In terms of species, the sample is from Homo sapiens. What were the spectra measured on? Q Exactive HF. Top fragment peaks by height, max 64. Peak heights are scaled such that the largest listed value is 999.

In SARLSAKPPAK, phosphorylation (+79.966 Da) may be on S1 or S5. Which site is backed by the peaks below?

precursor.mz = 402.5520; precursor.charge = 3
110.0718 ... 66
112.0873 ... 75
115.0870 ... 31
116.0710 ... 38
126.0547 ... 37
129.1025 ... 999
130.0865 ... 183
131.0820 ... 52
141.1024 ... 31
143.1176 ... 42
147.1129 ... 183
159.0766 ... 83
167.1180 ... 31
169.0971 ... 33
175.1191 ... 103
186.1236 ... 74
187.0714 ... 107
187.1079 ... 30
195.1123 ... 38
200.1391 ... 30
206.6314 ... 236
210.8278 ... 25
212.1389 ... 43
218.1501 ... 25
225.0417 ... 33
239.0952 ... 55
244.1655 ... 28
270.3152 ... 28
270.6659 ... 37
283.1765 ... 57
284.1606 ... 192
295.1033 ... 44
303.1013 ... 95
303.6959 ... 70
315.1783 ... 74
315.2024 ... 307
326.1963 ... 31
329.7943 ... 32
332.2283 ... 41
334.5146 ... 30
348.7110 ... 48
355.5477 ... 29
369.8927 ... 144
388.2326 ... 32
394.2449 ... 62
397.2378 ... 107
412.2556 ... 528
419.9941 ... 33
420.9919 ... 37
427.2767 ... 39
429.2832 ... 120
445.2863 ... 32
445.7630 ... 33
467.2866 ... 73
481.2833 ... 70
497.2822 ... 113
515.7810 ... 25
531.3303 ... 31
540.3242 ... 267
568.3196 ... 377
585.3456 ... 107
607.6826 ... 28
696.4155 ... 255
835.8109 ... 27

The ion evidence from b2 at 159.0766 and b3 at 315.1783 matches a modified S5 and not a modification on S1. Result: site S5, SARLS[Phospho]AKPPAK.

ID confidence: 95%
Fragment annotation:
* 112.09 = imm R-NH3
* 129.10 = y1-H2O
* 130.09 = y1-NH3
* 131.08 = a2
* 141.10 = internal-PA-CO
* 147.11 = y1
* 159.08 = b2
* 167.12 = internal-PP-CO
* 169.10 = internal-PA
* 195.11 = internal-PP
* 200.14 = y2-H2O
* 206.63 = y4 2+
* 218.15 = y2
* 315.18 = b3
* 315.20 = y3
* 348.71 = b7-H3PO4 2+
* 369.89 = precursor-H3PO4 3+
* 394.24 = y4-H2O
* 397.24 = b8-H3PO4 2+
* 412.26 = y4
* 445.76 = b9-H3PO4 2+
* 481.28 = b10-H3PO4 2+
* 497.28 = b5-H3PO4
* 515.78 = y9-NH3 2+
* 568.32 = b6-H3PO4
* 696.42 = b7-H3PO4